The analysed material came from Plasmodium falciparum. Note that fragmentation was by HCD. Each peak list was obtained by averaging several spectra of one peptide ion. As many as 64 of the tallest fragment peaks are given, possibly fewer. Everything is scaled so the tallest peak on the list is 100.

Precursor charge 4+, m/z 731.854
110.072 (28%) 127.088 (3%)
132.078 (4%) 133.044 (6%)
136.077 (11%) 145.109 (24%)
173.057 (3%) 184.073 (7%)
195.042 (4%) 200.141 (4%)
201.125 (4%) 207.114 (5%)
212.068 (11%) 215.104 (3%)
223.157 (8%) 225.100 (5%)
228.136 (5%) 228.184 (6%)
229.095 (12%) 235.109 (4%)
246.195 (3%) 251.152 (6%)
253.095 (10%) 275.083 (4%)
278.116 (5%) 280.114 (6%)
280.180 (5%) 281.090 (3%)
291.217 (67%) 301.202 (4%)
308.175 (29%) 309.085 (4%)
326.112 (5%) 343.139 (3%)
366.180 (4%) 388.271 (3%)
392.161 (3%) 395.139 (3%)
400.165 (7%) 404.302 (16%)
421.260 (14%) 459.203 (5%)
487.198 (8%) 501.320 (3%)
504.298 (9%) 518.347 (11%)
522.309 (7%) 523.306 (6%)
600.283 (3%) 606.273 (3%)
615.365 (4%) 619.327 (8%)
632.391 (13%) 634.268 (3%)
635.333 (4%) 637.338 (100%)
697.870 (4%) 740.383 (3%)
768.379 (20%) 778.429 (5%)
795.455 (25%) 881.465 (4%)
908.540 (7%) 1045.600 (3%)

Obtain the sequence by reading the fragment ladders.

The precursor m/z of 731.854 at charge 4+ translates to a neutral mass of 2923.387 Da.

y ladder, read from the C-terminal end, beginning with water plus a proton (19.018):
y1 291.217: +272.199 = K(+144.10)
y2 404.302: +113.085 = L/I
y3 518.347: +114.045 = N
y4 632.391: +114.044 = N
y5 795.455: +163.064 = Y
y6 908.540: +113.085 = L/I
y7 1045.600: +137.060 = H
Mass difference, last y ion to MH+: 1878.79 = an unassigned stretch

b series | from N-terminus | start H+ (1.007):
b1 308.175: +307.168 = Y with the terminal +144.10
b2 421.260: +113.085 = L/I
b3 522.309: +101.049 = T
b4 637.338: +115.029 = D
b5 768.379: +131.041 = M
b6 881.465: +113.086 = L/I

From b 881.465, y 1045.600 and the neutral mass: 998.34 = an unassigned stretch

That gives [iTRAQ4plex]-YLTDML<998.34>HLYNNLK[iTRAQ4plex]; these steps do not settle the rest. Any L could be I.

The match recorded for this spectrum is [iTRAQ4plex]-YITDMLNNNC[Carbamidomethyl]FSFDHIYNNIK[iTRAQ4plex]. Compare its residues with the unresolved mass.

- NNNC[Carbamidomethyl]FSFD: calculated 998.355, observed 998.34
Its calculated mass is 2923.388 Da, and the precursor gives 2923.387.

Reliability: 99%
Marked peaks: 291.217: y1, 404.302: y2, 518.347: y3, 632.391: y4, 795.455: y5, 908.540: y6, 1045.600: y7, 523.306: y7++, 697.870: y10++, 308.175: b1, 421.260: b2, 522.309: b3, 637.338: b4, 768.379: b5, 881.465: b6, 501.320: y3-NH3, 615.365: y4-NH3, 778.429: y5-NH3, 504.298: b3-H2O, 619.327: b4-H2O, 280.180: a1, 740.383: a5, 200.141: int(LN-CO), 207.114: int(FS-CO), 223.157: int(HI-CO), 225.100: int(DH-CO), 228.136: int(LN), 229.095: int(NN), 235.109: int(FS), 251.152: int(HI), 253.095: int(DH), 275.083: int(NC[Carbamidomethyl]), 278.116: int(YN), 343.139: int(NNN), 366.180: int(DHI), 392.161: int(YNN), 395.139: int(C[Carbamidomethyl]FS), 400.165: int(FDH), 487.198: int(SFDH), 110.072: H immonium, 133.044: C(cam) immonium, 136.077: Y immonium, 145.109: whole tag